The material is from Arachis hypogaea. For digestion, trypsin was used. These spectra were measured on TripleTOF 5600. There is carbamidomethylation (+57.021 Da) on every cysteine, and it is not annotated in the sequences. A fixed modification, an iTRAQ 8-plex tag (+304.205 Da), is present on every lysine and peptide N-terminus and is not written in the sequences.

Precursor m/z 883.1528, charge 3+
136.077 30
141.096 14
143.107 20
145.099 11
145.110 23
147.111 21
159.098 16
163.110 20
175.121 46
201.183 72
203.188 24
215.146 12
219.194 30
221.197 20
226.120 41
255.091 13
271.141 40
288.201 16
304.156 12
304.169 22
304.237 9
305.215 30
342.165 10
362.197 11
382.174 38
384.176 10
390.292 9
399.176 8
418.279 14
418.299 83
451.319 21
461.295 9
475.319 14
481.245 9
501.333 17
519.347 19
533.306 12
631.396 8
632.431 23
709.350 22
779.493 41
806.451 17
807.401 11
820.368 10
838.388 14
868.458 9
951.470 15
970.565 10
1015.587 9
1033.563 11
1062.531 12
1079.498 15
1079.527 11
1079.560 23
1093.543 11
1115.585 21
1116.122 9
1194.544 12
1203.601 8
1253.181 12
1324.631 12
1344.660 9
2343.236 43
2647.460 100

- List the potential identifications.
    ITLFLKEDQLEYLEER - confident

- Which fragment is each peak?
  136.077 = imm. Y, 175.121 = y1, 304.156 = y2, 390.292 = a1, 418.299 = b1, 501.333 = b2-H2O, 519.347 = b2, 632.431 = b3, 709.350 = y5, 779.493 = b4, 820.368 = y6-H2O, 838.388 = y6, 951.470 = y7, 1062.531 = y8-NH3, 1079.527 = y8, 1115.585 = y15++, 1194.544 = y9, 2647.460 = prec

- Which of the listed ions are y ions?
  y1, y2, y5, y6, y7, y8, y9 and y15.

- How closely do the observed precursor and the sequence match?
  Calculation gives m/z 883.1649, hence an error of -13.7 ppm.

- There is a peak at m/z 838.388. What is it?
  m/z: 838.388 | Ion: y6 | Description: the last 6 residues (EYLEER), charge 1+